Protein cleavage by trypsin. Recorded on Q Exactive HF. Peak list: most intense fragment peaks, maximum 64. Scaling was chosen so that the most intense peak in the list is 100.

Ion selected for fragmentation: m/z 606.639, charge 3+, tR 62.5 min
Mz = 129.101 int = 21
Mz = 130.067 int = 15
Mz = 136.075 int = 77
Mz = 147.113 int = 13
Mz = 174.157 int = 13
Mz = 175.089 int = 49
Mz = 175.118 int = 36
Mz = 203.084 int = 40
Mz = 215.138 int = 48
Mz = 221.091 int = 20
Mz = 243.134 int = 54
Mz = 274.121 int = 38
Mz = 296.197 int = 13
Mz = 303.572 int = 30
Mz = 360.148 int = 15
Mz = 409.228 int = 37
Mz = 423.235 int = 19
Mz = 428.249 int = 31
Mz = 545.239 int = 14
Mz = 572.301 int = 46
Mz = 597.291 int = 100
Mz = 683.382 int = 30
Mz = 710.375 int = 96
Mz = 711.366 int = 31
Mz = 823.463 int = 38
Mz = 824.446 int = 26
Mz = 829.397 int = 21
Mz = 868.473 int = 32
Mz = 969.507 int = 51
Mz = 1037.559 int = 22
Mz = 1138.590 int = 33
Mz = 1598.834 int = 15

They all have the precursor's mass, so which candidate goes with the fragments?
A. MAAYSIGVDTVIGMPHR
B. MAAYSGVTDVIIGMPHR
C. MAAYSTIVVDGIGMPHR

B

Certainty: near certain
Annotated peaks: imm. Y (136.075); a2+ (175.089); y1+ (175.118); b2+ (203.084); b3+ (274.121); y3+ (409.228); y5+ (597.291); y6+ (710.375); y7+ (823.463); y9+ (1037.559); y10+ (1138.590)